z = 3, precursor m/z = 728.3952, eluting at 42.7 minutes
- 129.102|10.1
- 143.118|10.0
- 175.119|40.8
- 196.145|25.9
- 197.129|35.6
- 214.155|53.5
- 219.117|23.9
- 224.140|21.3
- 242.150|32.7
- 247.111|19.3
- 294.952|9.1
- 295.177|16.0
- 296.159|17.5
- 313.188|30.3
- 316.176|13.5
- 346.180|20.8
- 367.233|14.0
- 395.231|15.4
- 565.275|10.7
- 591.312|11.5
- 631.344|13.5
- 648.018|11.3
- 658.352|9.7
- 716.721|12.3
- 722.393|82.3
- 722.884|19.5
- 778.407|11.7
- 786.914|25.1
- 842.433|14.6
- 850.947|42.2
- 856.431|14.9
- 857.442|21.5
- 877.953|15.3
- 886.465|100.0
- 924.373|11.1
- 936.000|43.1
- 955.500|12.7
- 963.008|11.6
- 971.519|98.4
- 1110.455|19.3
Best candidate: QLAVAQQTLKNELDRYHR - 0.90
Calculated mass: 2182.1607 Da
Error: +1.4 ppm
Share of listed intensity explained: 71%
Bonds covered: 8 of 17
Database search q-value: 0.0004
Protein match: Filensin (BFSP1, Q12934)
Position in protein: 294-311
Protein's organism: Homo sapiens
Neutral mass: 2182.164 Da
Peak assignments:
m/z 175.119: y1
m/z 214.155: a2
m/z 224.140: b2-H2O
m/z 242.150: b2
m/z 295.177: b3-H2O
m/z 296.159: b3-NH3
m/z 313.188: b3
m/z 316.176: y4++
m/z 395.231: b4-NH3
m/z 631.344: y4
m/z 648.018: y16+++
m/z 722.393: prec-H2O+++
m/z 722.884: y11++
m/z 778.407: y12-NH3++
m/z 786.914: y12++
m/z 842.433: y6-NH3
m/z 850.947: y13++
m/z 877.953: y14-NH3++
m/z 886.465: y14++
m/z 936.000: y15++
m/z 963.008: y16-NH3++
m/z 971.519: y16++

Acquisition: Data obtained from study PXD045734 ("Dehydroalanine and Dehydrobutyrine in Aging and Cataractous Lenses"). Organism of origin: Homo sapiens. Conditions of this sample: material: lens fiber cells; extract: urea-insoluble fraction; lens region: cortex. Protease used: trypsin. Recorded with HCD fragmentation (instrument: Q Exactive).